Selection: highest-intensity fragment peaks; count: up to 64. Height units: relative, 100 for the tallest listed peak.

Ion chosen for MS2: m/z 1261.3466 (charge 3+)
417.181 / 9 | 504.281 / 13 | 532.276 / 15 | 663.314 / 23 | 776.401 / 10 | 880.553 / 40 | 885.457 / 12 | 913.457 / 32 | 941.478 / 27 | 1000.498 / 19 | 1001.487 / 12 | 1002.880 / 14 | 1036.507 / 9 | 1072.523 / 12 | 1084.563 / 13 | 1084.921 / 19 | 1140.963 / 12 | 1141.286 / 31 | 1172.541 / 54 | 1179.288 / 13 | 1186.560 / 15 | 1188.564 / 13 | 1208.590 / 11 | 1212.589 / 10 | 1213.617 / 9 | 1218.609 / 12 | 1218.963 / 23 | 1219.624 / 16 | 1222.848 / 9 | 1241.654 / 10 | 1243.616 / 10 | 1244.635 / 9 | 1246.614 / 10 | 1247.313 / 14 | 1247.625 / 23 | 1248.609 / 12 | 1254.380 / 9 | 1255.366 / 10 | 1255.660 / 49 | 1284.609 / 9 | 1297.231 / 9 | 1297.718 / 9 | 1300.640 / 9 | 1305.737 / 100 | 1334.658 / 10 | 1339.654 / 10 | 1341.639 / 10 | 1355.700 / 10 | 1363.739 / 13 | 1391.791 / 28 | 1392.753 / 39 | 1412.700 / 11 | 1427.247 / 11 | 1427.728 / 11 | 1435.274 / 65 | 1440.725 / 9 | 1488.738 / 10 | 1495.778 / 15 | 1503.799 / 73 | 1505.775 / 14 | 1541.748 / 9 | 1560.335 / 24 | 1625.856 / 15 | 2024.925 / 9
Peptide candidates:
  FVDGLMIHSGDPVNYYVDTAVRHVLLRQGVLGIK (60%)
  something unlisted (40%)
Measured neutral mass: 3781.018 Da
Peak annotations:
417.18	DGLM internal
504.28	a_5
532.28	b_5
663.31	b_6
776.40	b_7
880.55	y_16++
885.46	a_8
913.46	b_8
1000.50	b_9
1172.54	b_11
1179.29	y_32+++
1255.37	precursor-H2O+++
1255.66	precursor-NH3+++
1297.23	y_23-NH3++
1305.74	y_23++
1334.66	b_24-H2O++
1391.79	y_25++
1435.27	y_26++
1503.80	y_27++
1560.34	y_28++
1625.86	y_29++

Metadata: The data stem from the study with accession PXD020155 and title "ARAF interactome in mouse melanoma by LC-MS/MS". Sample: Mus musculus. The sample: strain: NRAS-mutated mouse melanoma cells; material: cultured melanoma cells; medium: HAM F-12 with 10% fetal bovine serum; extract: anti-ARAF immunoprecipitation, on-bead tryptic digest. The protease here was trypsin. Note that the data were acquired on Q Exactive HF-X with HCD fragmentation.